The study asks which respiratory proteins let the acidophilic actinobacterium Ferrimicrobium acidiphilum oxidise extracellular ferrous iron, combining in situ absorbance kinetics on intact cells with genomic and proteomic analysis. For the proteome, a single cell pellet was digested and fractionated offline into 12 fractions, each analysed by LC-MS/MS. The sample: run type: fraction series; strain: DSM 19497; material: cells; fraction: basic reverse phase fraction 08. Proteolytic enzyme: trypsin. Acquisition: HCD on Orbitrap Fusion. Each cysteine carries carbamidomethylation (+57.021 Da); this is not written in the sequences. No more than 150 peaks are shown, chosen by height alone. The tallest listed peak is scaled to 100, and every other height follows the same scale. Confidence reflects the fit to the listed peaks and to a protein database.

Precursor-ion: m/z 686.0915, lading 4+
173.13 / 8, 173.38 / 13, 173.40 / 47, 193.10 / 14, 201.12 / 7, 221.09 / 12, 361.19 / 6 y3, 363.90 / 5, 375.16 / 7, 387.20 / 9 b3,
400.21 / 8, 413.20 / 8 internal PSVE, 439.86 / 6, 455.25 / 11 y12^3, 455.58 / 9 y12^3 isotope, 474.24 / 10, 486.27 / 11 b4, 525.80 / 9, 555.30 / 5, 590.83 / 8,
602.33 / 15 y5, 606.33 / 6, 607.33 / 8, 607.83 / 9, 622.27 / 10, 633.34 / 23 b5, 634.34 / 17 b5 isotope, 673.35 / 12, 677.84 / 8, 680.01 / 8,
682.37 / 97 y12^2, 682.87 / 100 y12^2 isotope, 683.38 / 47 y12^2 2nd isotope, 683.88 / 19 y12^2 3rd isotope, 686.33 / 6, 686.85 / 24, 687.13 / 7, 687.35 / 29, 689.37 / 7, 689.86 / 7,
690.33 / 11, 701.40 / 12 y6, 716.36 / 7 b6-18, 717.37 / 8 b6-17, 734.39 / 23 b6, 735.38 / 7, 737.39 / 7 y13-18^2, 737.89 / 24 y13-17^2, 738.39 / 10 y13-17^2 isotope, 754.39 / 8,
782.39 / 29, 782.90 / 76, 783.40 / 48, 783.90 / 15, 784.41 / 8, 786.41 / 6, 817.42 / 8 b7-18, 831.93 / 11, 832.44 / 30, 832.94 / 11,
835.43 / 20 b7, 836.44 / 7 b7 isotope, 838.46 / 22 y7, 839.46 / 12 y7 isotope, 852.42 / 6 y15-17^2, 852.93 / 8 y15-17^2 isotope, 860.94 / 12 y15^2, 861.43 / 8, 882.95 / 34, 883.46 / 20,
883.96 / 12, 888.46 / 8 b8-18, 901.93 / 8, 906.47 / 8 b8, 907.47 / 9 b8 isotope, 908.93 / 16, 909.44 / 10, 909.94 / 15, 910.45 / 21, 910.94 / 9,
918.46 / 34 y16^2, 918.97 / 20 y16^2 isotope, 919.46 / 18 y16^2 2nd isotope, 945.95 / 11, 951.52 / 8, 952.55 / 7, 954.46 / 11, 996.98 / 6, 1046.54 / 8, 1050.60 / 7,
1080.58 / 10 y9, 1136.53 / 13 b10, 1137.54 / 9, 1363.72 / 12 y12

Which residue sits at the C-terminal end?
Arginine, written R.

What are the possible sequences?
RTEVFTTADDNQPSVEIHVLQGER
Estimated confidence: 99%

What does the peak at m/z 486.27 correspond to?
The identity of the m/z 486.27 peak is b4: the first 4 residues (RTEV), charge 1+.

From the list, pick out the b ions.
b3, b4, b5, b6, b7, b8 and b10.

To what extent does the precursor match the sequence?
Theoretical m/z = 686.0927, thus error = -1.7 ppm.

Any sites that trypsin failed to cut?
Missed cleavage count: 1; located after R1.